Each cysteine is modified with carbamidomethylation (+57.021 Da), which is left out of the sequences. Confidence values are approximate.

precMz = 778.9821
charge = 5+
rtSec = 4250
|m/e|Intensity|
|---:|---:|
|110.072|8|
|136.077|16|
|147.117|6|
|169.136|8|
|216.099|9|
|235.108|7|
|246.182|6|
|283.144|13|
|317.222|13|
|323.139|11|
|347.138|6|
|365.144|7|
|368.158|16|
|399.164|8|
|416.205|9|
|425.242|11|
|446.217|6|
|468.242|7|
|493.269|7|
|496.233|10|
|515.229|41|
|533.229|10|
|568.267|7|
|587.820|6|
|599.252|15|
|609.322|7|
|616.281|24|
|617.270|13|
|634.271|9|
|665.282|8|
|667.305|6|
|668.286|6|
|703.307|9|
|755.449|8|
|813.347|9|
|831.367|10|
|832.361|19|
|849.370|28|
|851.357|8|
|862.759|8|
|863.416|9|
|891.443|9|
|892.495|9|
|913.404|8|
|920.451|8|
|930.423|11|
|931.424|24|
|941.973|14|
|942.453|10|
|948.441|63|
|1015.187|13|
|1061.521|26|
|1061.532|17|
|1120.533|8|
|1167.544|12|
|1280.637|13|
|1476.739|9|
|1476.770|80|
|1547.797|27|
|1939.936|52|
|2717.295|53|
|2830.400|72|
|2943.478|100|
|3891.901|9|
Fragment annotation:
246.182 y2 +VK
317.222 y3 +A
755.449 y7
892.495 y8 +H
1167.544 y10 +DC
1280.637 y11 +L
1476.770 y13 +PV
1547.797 y14 +A
533.229 b5
634.271 b6 +T
849.370 b8 +SQ
948.441 b9 +V
1061.521 b10 +I
368.158 b4-H2O
515.229 b5-H2O
616.281 b6-H2O
703.307 b7-H2O
831.367 b8-H2O
832.361 b8-NH3
930.423 b9-H2O
931.424 b9-NH3
216.099 int SQ
235.108 int YA
496.233 int IMNH
110.072 imm H
136.077 imm Y
Ranking:
* EAANFTSQVIIMNHPGQIGNGYAPVLDCHTSHIAVK isolated at M+1 [90%]
Mods: only the fixed ones | Molecular formula: C170H265N49O52S2

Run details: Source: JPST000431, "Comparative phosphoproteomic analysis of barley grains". Enzymatic digestion was performed using trypsin. Instrument used: TripleTOF 5600.